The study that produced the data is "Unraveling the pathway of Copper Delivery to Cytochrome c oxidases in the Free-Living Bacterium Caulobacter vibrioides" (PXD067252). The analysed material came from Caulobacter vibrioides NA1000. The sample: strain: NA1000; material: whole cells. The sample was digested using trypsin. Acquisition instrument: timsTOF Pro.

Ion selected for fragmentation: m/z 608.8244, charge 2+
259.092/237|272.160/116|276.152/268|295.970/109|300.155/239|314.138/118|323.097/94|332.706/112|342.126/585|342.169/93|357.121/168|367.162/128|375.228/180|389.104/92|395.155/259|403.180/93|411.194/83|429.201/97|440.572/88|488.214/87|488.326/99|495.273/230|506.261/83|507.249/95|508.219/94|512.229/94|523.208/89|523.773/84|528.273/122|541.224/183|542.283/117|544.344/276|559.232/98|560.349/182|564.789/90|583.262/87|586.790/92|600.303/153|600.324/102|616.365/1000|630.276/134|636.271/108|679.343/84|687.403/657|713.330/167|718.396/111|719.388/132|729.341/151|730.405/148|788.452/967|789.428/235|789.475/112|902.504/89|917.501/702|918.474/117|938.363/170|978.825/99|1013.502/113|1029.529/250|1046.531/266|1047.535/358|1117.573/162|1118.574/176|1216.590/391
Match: VAEETAGAIVEK (0.99)
Chemical formula: C52H89N13O20; Precursor error: -0.4 ppm; Intensity explained: 46%; Organism: Caulobacter vibrioides; Cleavage: one end was not made by the enzyme; Residues whose order the peaks leave open: G7-A8, E11-K12
Annotated peaks: y6 616.365, y8 788.452, y9 917.501, y7 687.403, y2 276.152, y10 1046.531, b3 300.155, EE internal 259.092, y3 375.228, y11 isotope 1118.574, y11 1117.573, prec-NH3++ 600.303, b8 729.341, a3 272.160, b4 429.201, b5-H2O 512.229, b6-H2O 583.262, y10++ 523.773, b4-H2O 411.194